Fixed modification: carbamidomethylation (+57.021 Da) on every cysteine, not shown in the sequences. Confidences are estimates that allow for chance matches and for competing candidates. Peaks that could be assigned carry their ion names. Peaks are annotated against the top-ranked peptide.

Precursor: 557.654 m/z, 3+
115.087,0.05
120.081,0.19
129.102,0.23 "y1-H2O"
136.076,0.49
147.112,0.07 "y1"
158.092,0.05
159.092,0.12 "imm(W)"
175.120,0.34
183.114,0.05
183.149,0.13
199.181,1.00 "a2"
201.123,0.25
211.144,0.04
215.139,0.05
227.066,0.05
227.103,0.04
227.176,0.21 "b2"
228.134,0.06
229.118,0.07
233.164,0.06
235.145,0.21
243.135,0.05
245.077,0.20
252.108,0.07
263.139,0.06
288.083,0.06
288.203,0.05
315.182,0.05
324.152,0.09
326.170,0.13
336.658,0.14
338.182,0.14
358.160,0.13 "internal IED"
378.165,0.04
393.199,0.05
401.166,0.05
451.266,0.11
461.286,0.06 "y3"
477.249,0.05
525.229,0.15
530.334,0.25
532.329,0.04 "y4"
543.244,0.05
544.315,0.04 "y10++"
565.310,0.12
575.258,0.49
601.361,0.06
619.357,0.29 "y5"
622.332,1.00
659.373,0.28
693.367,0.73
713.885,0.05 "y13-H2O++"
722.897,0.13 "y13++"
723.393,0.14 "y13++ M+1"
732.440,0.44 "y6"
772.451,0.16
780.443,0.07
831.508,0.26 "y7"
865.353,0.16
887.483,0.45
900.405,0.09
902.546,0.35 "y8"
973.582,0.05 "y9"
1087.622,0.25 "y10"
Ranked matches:
* LIEDINAAVISAWKK | 0.99
Mods: none
Molecular formula: C77H127N19O22
Monoisotopic mass: 1669.9403 Da
Share of listed intensity explained: 34%
Backbone bonds with an ion: 10 of 14
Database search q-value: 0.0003
From protein: Alanine--tRNA ligase (NEMVEDRAFT_v1g189992, A7SHU9)
Residues: 794-808
Taxon: Nematostella vectensis
Residues the ladder does not order: E3-I5, W13-K14

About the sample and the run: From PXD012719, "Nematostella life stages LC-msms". Taxon: Nematostella vectensis. Peptides were produced with trypsin as the protease. Instrument: Q Exactive. Peaks come from MaxQuant's processed lists, in which most multiply charged fragments are given as 1+.